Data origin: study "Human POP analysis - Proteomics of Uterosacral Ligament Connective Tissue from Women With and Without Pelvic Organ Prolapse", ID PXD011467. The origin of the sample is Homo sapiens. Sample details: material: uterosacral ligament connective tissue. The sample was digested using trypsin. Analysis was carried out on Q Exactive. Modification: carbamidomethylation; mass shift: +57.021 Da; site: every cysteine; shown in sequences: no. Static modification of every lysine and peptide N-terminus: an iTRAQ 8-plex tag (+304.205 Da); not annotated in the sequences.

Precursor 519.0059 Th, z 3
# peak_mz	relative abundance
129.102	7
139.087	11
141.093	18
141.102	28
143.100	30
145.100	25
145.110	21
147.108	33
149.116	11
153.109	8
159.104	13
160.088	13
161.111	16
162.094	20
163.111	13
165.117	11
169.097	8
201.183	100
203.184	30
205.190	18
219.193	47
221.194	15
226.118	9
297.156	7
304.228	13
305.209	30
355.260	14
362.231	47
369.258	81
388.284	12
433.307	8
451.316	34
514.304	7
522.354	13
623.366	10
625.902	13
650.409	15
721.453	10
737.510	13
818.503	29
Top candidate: KPAGAAK - secure
Modified residues: only the fixed ones
Theoretical neutral mass: 1554.0021 Da
Precursor mass error: -4.0 ppm
Intensity explained: 29%
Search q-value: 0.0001
Precursor neutral mass: 1553.996 Da
Order not shown by the fragments: G4-A5
Fragment annotation: 226.118 int PAG, 297.156 int PAGA, 305.209 intact tag, 369.258 b1^2+, 433.307 y1-H2O, 451.316 y1, 522.354 y2, 650.409 y4, 721.453 y5, 737.510 b1, 818.503 y6